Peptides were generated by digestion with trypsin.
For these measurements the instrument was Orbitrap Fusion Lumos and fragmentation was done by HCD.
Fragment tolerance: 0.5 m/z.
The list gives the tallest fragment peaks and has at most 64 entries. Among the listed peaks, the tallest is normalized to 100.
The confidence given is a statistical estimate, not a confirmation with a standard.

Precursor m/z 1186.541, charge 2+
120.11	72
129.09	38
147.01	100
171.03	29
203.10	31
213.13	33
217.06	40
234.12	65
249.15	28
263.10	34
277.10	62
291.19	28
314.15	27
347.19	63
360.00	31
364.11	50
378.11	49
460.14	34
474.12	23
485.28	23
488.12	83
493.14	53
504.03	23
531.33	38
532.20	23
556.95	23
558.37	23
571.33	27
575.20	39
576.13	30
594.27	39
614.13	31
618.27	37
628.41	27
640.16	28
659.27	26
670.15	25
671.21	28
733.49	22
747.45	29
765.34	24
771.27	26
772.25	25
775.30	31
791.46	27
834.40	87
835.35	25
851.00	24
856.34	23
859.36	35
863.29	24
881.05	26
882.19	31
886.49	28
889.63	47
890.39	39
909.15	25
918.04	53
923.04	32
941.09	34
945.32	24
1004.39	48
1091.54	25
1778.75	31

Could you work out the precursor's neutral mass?
2371.067 Da; that is (m/z − 1.00728) times 2.

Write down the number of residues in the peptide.
Peptide length = 22 residues.

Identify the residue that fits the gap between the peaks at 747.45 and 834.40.
The gap comes to 86.95. The residue that fits is serine (S), residue mass 87.03.

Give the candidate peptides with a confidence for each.
TDFETPDC[+57.0215]DSLSGLSESALISK
Match confidence: firm, 99%

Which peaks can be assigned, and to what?
120.11 immonium F
129.09 y1-H2O
147.01 y1
217.06 b2
234.12 y2
347.19 y3
364.11 b3
460.14 y4
493.14 b4
531.33 y5
594.27 b5
618.27 y6
747.45 y7
834.40 y8
835.35 y8 iso1
881.05 y17-H2O++
1004.39 y10
1091.54 y11
1778.75 y17